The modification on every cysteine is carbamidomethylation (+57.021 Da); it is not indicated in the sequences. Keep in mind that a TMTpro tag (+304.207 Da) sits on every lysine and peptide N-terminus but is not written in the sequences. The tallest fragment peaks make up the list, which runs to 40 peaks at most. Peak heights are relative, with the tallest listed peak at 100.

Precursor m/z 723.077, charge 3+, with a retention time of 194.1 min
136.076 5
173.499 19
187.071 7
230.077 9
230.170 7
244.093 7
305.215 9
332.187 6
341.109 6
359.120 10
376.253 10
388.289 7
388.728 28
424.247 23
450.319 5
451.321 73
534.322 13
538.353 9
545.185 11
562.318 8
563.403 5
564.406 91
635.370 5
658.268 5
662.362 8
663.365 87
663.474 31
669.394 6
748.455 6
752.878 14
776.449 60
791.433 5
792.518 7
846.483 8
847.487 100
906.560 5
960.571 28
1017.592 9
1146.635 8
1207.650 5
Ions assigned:
b6: 847.487
y2: 564.406
b4: 663.365
y1: 451.321
b5: 776.449
y3: 663.474
b7: 960.571
b3: 534.322
b1: 376.253
EN[Deamidated]N internal: 359.120
b8: 1017.592
whole tag: 305.215
N[Deamidated]N internal: 230.077
b9: 1146.635
NE internal: 244.093
y4: 792.518
GE internal: 187.071
a5: 748.455
EN[Deamidated]N-H2O internal: 341.109
y5: 906.560
y8: 1207.650
a4: 635.370
First choice: ASAELALGEN[Deamidated]NEVLK, strong; ASAELALGENN[Deamidated]EVLK, very weak
The fragments leave the site open.
Mods: deamidation on N10
Molecular formula: C82[13C]14H161N19[15N]4O32
Explained intensity: 77%
Cleavages seen: 13 of 14
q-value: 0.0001
Protein: Aspartate aminotransferase, mitochondrial (Got2, P05202)
Residues: 108-122
Observed mass: 2166.209 Da

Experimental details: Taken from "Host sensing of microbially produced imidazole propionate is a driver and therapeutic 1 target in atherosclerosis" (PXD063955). This one is from Mus musculus. Peptides were produced with trypsin as the protease. Precursors were fragmented using HCD; instrument: Orbitrap Fusion.